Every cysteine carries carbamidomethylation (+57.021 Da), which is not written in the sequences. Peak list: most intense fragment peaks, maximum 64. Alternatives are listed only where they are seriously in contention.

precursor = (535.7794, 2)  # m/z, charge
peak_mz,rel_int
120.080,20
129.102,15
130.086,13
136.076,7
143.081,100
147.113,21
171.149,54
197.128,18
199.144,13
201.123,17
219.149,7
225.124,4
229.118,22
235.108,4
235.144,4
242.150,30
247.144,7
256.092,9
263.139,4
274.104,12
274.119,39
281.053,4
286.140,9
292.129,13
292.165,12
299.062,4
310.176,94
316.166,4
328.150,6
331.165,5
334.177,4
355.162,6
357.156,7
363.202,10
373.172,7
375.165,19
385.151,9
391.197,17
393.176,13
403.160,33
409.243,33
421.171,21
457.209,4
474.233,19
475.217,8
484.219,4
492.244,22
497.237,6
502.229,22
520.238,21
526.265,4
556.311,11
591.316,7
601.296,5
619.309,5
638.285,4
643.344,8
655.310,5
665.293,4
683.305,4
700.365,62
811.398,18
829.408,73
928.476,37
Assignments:
147.113	y1
310.176	y2
409.243	y3
556.311	y4
643.344	y5
700.365	y6
829.408	y7
928.476	y8
143.081	b1
242.150	b2
129.102	y1-H2O
130.086	y1-NH3
292.165	y2-H2O
811.398	y7-H2O
497.237	b5-H2O
201.123	internal VE-CO
219.149	internal FV-CO
229.118	internal VE
235.108	internal SF
235.144	internal VY-CO
247.144	internal FV
256.092	internal EGS-H2O
263.139	internal VY
274.104	internal EGS
274.119	internal GSF-H2O
286.140	internal VEG
292.129	internal GSF
316.166	internal SFV-H2O
334.177	internal SFV
373.172	internal VEGS
391.197	internal GSFV
421.171	internal EGSF
120.080	imm F
136.076	imm Y
Best hit: (carb)-VVEGSFVYK
Assignment confidence: firm, 99%
Other possibilities: none close
Formula: C50H75N11O15
Monoisotopic mass: 1069.5444 Da
Mass error: -0.2 ppm
Protein: Rab GDP dissociation inhibitor alpha (GDI1, P31150)
Location: 104-112
Species: Homo sapiens
Observed mass: 1069.544 Da
Order not fixed by the main ion series: none

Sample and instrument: This one is from Homo sapiens. The sample: clinical group: histologically normal; time: fetal; material: brain; extract: basic reversed-phase peptide fractionation; method: basic reversed-phase fractionation, LTQ Orbitrap Elite; fraction: 06. The protease used was trypsin. Peptide fragmentation: HCD.